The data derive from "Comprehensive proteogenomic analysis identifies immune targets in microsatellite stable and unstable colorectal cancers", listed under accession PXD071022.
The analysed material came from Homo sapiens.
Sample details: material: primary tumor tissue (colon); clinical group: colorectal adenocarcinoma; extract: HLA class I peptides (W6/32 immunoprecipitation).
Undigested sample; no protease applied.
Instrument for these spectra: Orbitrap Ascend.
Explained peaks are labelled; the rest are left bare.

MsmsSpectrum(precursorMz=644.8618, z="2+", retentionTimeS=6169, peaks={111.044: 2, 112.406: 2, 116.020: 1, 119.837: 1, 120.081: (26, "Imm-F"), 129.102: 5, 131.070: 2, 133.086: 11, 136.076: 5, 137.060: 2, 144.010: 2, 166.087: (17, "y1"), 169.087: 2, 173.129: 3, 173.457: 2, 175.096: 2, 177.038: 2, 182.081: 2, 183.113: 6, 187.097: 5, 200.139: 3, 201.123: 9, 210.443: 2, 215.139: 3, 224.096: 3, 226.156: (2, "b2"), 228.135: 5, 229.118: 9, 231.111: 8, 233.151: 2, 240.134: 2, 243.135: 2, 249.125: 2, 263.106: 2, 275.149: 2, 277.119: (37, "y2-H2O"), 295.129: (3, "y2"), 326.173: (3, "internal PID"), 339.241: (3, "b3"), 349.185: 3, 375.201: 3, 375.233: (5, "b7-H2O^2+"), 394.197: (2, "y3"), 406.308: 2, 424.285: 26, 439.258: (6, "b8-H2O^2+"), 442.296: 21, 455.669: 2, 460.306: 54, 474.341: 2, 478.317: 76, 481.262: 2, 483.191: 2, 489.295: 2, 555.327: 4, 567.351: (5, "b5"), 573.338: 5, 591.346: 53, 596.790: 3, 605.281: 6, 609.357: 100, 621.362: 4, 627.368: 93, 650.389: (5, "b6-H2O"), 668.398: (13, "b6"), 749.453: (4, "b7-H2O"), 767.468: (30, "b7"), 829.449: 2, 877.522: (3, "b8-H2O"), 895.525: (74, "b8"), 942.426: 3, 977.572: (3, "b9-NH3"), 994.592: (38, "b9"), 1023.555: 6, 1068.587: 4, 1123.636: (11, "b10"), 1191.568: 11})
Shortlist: {"KPIDLTVQVEF": 0.99}
Calculated monoisotopic mass: 1287.7075 Da | Precursor error: +1.2 ppm | Bond coverage: 8 of 10 | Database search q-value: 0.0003 | From protein: THAP domain-containing protein 11 (THAP11, Q96EK4) | Neutral mass: 1287.709 Da | Order not shown by the fragments: K1-P2, D4-L5